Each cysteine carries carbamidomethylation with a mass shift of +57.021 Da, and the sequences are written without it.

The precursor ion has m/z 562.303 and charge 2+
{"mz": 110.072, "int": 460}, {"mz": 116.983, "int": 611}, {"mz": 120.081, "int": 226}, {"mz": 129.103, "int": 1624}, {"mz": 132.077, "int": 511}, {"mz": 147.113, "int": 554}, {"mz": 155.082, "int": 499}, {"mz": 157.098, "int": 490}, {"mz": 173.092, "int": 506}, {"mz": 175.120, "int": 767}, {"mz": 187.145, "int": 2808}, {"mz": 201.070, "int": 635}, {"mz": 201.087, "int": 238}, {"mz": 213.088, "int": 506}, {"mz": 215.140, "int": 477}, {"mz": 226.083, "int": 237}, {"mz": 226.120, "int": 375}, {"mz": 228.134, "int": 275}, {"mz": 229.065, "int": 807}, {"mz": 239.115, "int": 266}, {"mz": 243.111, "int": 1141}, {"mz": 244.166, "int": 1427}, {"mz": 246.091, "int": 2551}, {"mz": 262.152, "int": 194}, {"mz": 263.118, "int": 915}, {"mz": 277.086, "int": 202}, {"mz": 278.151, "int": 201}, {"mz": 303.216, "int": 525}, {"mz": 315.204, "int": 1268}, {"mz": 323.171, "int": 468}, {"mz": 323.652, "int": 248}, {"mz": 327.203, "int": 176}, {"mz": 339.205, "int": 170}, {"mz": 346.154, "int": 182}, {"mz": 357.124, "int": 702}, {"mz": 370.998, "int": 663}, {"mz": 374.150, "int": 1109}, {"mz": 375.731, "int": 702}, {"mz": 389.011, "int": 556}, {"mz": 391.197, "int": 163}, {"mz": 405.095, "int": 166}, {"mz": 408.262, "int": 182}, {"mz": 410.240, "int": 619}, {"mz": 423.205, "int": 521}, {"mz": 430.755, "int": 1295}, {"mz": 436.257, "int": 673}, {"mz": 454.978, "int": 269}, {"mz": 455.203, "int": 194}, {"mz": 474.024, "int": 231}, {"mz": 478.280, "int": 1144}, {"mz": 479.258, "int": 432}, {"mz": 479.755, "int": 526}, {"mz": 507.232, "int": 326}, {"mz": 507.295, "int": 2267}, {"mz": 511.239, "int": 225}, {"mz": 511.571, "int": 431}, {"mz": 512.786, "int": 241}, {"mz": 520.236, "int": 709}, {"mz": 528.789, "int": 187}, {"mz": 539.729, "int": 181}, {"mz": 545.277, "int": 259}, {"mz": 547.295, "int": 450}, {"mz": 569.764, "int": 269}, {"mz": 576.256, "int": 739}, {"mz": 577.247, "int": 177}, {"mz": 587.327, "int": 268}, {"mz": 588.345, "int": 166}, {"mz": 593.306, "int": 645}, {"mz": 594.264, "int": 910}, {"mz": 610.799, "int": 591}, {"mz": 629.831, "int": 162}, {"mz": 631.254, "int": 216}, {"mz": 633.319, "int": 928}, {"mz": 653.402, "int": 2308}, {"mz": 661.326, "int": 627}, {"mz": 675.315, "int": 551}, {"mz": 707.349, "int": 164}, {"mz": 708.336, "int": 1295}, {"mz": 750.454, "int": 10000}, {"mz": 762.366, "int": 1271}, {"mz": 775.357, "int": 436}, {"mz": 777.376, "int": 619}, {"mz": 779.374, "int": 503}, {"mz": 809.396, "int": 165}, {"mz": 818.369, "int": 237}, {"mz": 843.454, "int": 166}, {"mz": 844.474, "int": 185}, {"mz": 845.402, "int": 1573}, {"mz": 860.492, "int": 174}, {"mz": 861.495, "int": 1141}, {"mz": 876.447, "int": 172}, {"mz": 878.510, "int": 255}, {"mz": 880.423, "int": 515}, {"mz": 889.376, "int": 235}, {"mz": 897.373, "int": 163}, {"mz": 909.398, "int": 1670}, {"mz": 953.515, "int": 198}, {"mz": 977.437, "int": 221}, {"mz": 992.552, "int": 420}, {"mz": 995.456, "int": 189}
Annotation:
147.113 y1
244.166 y2
315.204 y3
653.402 y6
327.203 y6(2+)
750.454 y7
375.731 y7(2+)
878.510 y8
992.552 y9
246.091 b2
374.150 b3
809.396 b7
129.103 y1-H2O
229.065 b2-NH3
357.124 b3-NH3
346.154 a3
323.171 internal QPP
339.205 internal PQI
410.240 internal PQIA
436.257 internal PPQI
507.295 internal PPQIA
Peptide call: MNQPPQIAPK
How sure: secure
Modifications: none
Calculated mass: 1122.5856 Da
Precursor neutral mass: 1122.591 Da

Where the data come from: Origin (species): Homo sapiens. The experiment used HCD for fragmentation.